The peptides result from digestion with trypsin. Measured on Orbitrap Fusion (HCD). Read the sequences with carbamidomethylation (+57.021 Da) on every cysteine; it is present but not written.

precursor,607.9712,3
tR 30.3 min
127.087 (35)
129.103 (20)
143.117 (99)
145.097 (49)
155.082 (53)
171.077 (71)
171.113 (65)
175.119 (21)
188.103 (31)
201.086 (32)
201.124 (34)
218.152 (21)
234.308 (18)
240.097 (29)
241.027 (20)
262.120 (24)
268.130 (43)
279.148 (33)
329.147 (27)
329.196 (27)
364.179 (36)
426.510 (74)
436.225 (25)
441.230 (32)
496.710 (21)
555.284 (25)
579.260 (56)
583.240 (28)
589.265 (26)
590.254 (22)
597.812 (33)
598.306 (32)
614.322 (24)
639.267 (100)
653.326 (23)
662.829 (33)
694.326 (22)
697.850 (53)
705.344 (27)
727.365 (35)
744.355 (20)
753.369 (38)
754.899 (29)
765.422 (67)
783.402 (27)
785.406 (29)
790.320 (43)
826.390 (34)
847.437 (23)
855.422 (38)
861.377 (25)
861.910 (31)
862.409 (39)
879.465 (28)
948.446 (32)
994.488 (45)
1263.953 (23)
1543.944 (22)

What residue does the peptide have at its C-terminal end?
The residue is lysine (K).

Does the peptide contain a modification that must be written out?
No, none.

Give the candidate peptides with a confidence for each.
VAEQAESIDNPLHEAAK - firm, 99%

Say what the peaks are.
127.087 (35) unassigned
129.103 (20) y1-H2O
143.117 (99) a2
145.097 (49) y3 2+
155.082 (53) unassigned
171.077 (71) unassigned
171.113 (65) b2
175.119 (21) unassigned
188.103 (31) unassigned
201.086 (32) unassigned
201.124 (34) y2-NH3
218.152 (21) y2
234.308 (18) unassigned
240.097 (29) unassigned
241.027 (20) unassigned
262.120 (24) unassigned
268.130 (43) unassigned
279.148 (33) unassigned
329.147 (27) internal-AEQ
329.196 (27) unassigned
364.179 (36) unassigned
426.510 (74) unassigned
436.225 (25) unassigned
441.230 (32) unassigned
496.710 (21) unassigned
555.284 (25) y5
579.260 (56) unassigned
583.240 (28) unassigned
589.265 (26) unassigned
590.254 (22) unassigned
597.812 (33) y11 2+
598.306 (32) unassigned
614.322 (24) unassigned
639.267 (100) unassigned
653.326 (23) y12-H2O 2+
662.829 (33) unassigned
694.326 (22) b13-NH3 2+
697.850 (53) y13 2+
705.344 (27) unassigned
727.365 (35) unassigned
744.355 (20) unassigned
753.369 (38) y14-NH3 2+
754.899 (29) unassigned
765.422 (67) y7
783.402 (27) unassigned
785.406 (29) unassigned
790.320 (43) unassigned
826.390 (34) y15 2+
847.437 (23) unassigned
855.422 (38) unassigned
861.377 (25) unassigned
861.910 (31) y16 2+
862.409 (39) y16 2+ isotope
879.465 (28) y8
948.446 (32) unassigned
994.488 (45) y9
1263.953 (23) unassigned
1543.944 (22) unassigned

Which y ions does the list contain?
y2, y3, y5, y7, y8, y9, y11, y13, y15 and y16.

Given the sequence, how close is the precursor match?
The computed m/z is 607.9708; the error is therefore +0.7 ppm.

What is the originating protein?
Osteoclast-stimulating factor 1 (Ostf1, Q6P686), residues 66 to 82.

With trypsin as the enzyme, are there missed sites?
Zero missed sites.